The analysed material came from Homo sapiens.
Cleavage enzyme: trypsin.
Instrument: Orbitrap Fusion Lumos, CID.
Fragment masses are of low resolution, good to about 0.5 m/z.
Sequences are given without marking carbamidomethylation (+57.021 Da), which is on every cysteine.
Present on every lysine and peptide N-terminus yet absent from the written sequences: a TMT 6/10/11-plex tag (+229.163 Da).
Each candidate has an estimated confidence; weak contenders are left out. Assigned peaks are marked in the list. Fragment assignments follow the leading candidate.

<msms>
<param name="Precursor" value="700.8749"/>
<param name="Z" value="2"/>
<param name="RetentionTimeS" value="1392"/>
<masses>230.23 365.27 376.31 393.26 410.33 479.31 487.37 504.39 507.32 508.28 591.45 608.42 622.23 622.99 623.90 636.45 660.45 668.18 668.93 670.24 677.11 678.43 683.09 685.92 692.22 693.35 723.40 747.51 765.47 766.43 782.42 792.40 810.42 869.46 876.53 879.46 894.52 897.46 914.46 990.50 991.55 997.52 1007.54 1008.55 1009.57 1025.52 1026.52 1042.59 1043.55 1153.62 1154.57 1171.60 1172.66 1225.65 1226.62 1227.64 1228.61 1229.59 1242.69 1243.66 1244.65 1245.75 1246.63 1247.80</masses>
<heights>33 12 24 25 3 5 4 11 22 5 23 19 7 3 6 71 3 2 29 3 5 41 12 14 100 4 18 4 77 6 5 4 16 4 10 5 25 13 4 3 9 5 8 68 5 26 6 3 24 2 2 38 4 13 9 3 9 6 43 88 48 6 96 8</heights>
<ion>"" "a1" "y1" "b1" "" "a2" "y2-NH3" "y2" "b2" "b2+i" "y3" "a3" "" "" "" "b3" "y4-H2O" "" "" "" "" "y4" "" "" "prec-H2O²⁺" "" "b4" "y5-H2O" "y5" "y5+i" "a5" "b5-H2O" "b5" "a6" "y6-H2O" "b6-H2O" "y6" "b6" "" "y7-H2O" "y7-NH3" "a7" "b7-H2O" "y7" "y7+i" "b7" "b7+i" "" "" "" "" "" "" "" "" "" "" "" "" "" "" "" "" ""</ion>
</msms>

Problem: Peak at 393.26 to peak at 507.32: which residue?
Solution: Delta = 114.06; match: asparagine (N) (residue mass 114.04).

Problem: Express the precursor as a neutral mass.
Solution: 1399.735 Da, the result of (m/z minus 1.00728) times 2.

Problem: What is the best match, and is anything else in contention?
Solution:
1. YNESSSQK 99%